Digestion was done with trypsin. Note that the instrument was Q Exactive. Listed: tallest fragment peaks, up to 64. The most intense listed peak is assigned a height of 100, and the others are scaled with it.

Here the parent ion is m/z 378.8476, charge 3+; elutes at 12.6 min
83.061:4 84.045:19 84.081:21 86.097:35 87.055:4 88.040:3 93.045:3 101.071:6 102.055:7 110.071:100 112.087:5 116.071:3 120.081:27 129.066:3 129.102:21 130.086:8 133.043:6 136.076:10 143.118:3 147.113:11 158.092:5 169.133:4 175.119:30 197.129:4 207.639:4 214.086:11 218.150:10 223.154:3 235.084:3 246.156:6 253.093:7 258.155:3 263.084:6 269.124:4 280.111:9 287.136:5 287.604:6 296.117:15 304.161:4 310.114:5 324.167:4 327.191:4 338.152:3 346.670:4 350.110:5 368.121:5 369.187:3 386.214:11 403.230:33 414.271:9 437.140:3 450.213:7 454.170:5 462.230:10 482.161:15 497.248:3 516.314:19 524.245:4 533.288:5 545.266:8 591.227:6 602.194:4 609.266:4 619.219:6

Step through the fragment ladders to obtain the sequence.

Neutral precursor mass: 1133.521 Da, from m/z 378.8476 at charge 3+.

Stepping through the y ions from the C-terminus, beginning from water plus a proton (19.018):
y1 175.119: +156.101 = R
y2 304.161: +129.042 = E
y3 403.230: +99.069 = V
y4 516.314: +113.084 = L/I
The last y ion falls 618.21 short of MH+, which corresponds to residues left unassigned

Take a proton (1.007) as the start and read the b series from the N-terminus:
b2 253.093: +252.086 = a mass that would fit D + H
b3 368.121: +115.028 = D
b4 482.161: +114.040 = N
b5 619.219: +137.058 = H

That gives <gap 252.086>DNHLVER; these steps do not settle the rest. I and L are not distinguished.

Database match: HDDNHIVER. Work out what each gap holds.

252.086 = HD (calculated 252.086)
The whole peptide comes to 1133.521 Da, against 1133.521 measured.

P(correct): 99%
Assignments: 175.12 (y1), 304.16 (y2), 403.23 (y3), 516.31 (y4), 327.19 (y5(2+)), 253.09 (b2), 368.12 (b3), 482.16 (b4), 619.22 (b5), 310.11 (b5(2+)), 158.09 (y1-NH3), 287.14 (y2-NH3), 235.08 (b2-H2O), 350.11 (b3-H2O), 602.19 (b5-NH3), 454.17 (a4), 591.23 (a5), 84.05 (imm E-H2O), 86.10 (imm L/I), 87.06 (imm N), 88.04 (imm D), 102.06 (imm E), 110.07 (imm H), 112.09 (imm R-NH3)